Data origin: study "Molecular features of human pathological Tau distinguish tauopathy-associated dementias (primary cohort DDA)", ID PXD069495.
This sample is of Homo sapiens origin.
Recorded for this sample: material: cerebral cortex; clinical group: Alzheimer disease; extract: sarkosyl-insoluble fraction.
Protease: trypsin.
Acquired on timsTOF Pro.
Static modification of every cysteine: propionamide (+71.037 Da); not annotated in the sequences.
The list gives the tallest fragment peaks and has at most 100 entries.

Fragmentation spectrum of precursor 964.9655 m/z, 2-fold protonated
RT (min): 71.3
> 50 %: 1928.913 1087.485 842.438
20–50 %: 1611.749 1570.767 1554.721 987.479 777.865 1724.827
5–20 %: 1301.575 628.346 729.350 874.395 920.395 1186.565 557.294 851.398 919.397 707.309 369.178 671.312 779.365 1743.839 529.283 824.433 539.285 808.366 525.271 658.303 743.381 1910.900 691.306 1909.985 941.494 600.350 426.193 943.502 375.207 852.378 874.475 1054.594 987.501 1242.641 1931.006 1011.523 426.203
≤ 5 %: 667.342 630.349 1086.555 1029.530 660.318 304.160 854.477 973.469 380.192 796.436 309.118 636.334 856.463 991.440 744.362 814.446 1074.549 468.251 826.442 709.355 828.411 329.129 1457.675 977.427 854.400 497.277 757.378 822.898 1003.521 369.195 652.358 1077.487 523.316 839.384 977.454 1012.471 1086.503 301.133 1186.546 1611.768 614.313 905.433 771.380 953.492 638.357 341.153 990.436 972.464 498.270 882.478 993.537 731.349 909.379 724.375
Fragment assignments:
304.160: y2 +ER
707.309: y6
919.397: y8 +PD
990.436: y9 +A
1087.485: y10 +P
1186.546: y11 +V
1301.575: y12 +D
1457.675: y14 +GV
729.350: y14++
1554.721: y15 +P
777.865: y15++
1611.749: y16 +G
1724.827: y17 +I
375.207: b4
529.283: b6 +PG
628.346: b7 +V
743.381: b8 +D
842.438: b9 +V
854.400: y17-NH3++
824.433: b9-H2O
600.350: a7
814.446: a9
1928.913: p
369.178: int PGVD
Match: GFIGPGVDVPAPDMNTGER, almost certain
PTMs: none | Precursor error: +3.4 ppm | Bond coverage: 12 of 18 | Neutral mass: 1927.916 Da | Residues whose order the peaks leave open: G1-F2, P12-D13, M14-G17, E18-R19